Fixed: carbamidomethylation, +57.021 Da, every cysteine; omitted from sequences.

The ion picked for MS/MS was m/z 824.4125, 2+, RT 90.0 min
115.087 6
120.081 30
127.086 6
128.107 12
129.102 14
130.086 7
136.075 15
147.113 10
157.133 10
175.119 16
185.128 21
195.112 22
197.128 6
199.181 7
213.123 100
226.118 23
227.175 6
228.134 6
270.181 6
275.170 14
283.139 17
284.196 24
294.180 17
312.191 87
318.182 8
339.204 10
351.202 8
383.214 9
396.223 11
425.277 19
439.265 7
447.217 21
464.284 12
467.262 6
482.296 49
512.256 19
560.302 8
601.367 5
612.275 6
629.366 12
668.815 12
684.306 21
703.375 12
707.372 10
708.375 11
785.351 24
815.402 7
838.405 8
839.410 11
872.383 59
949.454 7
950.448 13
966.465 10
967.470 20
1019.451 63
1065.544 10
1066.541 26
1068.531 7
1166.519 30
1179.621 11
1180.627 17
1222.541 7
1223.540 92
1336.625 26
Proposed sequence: [+42.0106]-LGVLGFFSTGDEHAR
Confidence in the match: high, 90%
Modified residues: acetylation on the N-terminus | Formula: C74H110N20O23 | Calculated monoisotopic mass: 1646.8053 Da | Precursor mass error: +3.1 ppm | Matched intensity: 67% | Bonds covered: 11 of 14 | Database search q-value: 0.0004 | From protein: Carboxylic ester hydrolase (Ces2g, E9PV38) | Taxon: Mus musculus
Marked peaks:
120.081	imm. F
128.107	a1
175.119	y1
185.128	a2
195.112	b2-H2O
213.123	b2
270.181	internal GVL
284.196	a3
294.180	b3-H2O
312.191	b3
318.182	internal LGF
383.214	y3
425.277	b4
464.284	b5-H2O
482.296	b5
512.256	y4
601.367	a6
612.275	y11^2
629.366	b6
668.815	y12^2
684.306	y6
785.351	y7
815.402	precursor-H2O^2
872.383	y8
1019.451	y9
1166.519	y10
1223.540	y11
1336.625	y12

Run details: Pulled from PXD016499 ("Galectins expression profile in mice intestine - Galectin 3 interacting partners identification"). Origin (species): Mus musculus. Sample details: strain: C57BL/6; material: jejunum enterocytes. Peptides were produced with trypsin as the protease. Ion dissociation was performed by HCD.